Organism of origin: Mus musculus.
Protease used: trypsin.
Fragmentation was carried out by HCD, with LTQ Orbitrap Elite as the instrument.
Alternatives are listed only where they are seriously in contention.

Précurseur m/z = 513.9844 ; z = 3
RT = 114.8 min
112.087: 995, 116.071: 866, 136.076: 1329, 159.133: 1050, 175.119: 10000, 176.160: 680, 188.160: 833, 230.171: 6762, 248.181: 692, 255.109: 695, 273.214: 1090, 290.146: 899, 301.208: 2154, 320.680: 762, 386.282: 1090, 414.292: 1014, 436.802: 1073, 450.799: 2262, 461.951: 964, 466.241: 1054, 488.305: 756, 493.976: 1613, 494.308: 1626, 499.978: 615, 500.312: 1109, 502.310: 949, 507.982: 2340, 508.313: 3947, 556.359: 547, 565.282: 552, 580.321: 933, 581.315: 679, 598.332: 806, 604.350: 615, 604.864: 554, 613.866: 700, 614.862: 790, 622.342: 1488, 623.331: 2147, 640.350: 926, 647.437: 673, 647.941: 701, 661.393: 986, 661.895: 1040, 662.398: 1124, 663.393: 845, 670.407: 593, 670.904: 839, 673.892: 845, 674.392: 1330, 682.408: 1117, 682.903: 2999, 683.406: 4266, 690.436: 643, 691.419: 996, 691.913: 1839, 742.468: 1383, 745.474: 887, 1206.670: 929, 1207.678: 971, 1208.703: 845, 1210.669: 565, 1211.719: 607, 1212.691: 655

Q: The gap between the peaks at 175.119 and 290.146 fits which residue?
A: The interval measures 115.027 and matches aspartate (D), residue mass 115.027.

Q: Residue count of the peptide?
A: 9 residues long.

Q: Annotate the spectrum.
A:
175.119 → y1 +R
290.146 → y2 +D
640.350 → y5 +PPR
320.680 → y5++
301.208 → b1 +[+229.1629]-A
414.292 → b2 +L
386.282 → b3++ +K[+229.1629]
450.799 → b4++ +E
622.342 → y5-H2O
623.331 → y5-NH3
273.214 → a1
507.982 → precursor-H2O+++
508.313 → precursor-NH3+++
466.241 → internal-PPRD
112.087 → imm(R-NH3)
230.171 → tag ion

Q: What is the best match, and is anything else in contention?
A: [+229.1629]-ALK[+229.1629]EPPRDR, confident, 99%

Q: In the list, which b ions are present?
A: b1, b2, b3 and b4.

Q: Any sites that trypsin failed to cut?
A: The chain stayed uncut after K3 and R7, which makes 2.

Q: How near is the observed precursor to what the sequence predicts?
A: Calculation gives m/z 513.9839, hence an error of +1.0 ppm.

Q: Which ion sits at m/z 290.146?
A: The ion observed at m/z 290.146 is y2. It represents the last 2 residues (DR), charge 1+.